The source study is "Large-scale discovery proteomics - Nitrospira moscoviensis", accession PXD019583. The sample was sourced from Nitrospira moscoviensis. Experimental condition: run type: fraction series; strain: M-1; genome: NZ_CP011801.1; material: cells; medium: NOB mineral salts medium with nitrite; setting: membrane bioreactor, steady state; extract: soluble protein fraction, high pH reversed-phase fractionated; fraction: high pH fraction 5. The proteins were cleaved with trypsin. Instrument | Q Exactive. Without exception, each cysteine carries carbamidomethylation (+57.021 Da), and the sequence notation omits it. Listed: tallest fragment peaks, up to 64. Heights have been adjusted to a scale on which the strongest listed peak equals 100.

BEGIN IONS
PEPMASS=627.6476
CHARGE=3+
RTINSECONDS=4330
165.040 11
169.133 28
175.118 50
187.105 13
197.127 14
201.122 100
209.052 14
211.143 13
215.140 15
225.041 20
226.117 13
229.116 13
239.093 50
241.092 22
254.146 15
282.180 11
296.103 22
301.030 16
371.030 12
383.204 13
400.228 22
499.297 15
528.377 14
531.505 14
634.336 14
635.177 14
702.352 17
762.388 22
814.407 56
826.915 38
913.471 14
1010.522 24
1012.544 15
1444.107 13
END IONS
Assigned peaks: [(175.12, "y1 +R"), (702.35, "y6"), (634.34, "y10++"), (762.39, "y12++ +QQ"), (826.92, "y13++ +E"), (229.12, "b2 +DI"), (201.12, "a2")]
Candidates:
* DIEQQFVYRPLMGER	fairly high, 90%
Modified residues: none
Monoisotopic mass: 1879.9251 Da
Mass error: -2.2 ppm
Bonds covered: 5 of 14
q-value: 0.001
Source protein: DNA polymerase III subunit delta' (holB, A0A0K2GFV6)
Organism: Nitrospira moscoviensis
Measured neutral mass: 1879.921 Da
Residues the ladder does not order: D1-I2, F6-R9, P10-E14